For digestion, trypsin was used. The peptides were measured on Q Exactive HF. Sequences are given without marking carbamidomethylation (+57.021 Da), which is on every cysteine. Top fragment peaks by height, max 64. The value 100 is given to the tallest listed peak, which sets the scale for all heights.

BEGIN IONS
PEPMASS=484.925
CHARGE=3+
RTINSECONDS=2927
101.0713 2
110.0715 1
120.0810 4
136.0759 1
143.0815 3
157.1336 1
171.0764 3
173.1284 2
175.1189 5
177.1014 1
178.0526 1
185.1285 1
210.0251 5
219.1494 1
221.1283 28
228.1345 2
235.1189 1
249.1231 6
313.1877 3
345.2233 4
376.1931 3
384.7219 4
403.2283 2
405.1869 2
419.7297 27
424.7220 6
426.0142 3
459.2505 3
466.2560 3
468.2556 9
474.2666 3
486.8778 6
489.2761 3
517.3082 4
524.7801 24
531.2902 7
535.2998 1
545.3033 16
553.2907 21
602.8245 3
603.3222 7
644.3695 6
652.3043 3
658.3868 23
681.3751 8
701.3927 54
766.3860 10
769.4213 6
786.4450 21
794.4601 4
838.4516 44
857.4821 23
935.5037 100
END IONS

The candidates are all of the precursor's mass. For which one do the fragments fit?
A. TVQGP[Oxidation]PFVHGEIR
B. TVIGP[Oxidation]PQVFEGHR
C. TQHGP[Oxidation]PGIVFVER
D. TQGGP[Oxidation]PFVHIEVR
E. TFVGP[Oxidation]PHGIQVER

E, sequence TFVGP[Oxidation]PHGIQVER. Compare the matched b and y ions: 2 for A, 1 for B, 2 for C, 2 for D and 13 for E.

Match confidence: fairly confident
Peak labels: 175.1189 y1 +R; 403.2283 y3 +VE; 531.2902 y4 +Q; 644.3695 y5 +I; 701.3927 y6 +G; 838.4516 y7 +H; 419.7297 y7^2; 935.5037 y8 +P; 468.2556 y8^2; 524.7801 y9^2 +P[Oxidation]; 553.2907 y10^2 +G; 602.8245 y11^2 +V; 249.1231 b2 +TF; 459.2505 y8-H2O^2; 221.1283 a2; 143.0815 int(GP[Oxidation]-CO); 171.0764 int(GP[Oxidation]); 228.1345 int(QV); 235.1189 int(PH); 405.1869 int(GP[Oxidation]PH); 101.0713 imm(Q); 110.0715 imm(H); 120.0810 imm(F)